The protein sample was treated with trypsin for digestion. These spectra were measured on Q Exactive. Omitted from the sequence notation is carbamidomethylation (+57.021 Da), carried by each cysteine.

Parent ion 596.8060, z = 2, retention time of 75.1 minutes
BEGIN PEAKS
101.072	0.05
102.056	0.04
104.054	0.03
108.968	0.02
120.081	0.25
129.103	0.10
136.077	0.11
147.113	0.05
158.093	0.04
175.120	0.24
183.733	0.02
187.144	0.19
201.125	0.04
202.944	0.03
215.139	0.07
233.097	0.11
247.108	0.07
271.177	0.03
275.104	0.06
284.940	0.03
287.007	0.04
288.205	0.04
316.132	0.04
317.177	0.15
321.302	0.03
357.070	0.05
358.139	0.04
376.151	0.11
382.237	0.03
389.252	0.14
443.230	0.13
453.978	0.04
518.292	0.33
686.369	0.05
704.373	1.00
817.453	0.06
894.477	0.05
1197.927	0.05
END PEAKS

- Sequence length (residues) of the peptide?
  Residues: 9.

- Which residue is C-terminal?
  Arginine (R).

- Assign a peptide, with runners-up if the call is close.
  [-17.0265]-QYTIWETLR
P(correct): 0.99
Could also be: nothing close

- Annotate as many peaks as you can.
    175.120 y1+
  288.205 y2+
  389.252 y3+
  518.292 y4+
  704.373 y5+
  817.453 y6+
  275.104 b2+
  376.151 b3+
  158.093 y1-NH3+
  271.177 y2-NH3+
  686.369 y5-H2O+
  358.139 b3-H2O+
  247.108 a2+
  187.144 int TI-CO
  215.139 int TI
  316.132 int WE
  101.072 immonium Q
  102.056 immonium E
  136.077 immonium Y

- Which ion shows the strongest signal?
  m/z 704.373 is labelled y5+, which refers to the last 5 residues (WETLR), charge 1+.

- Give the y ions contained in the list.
  y1, y2, y3, y4, y5 and y6.

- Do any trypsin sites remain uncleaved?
  No missed sites.

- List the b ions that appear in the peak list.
  b2 and b3.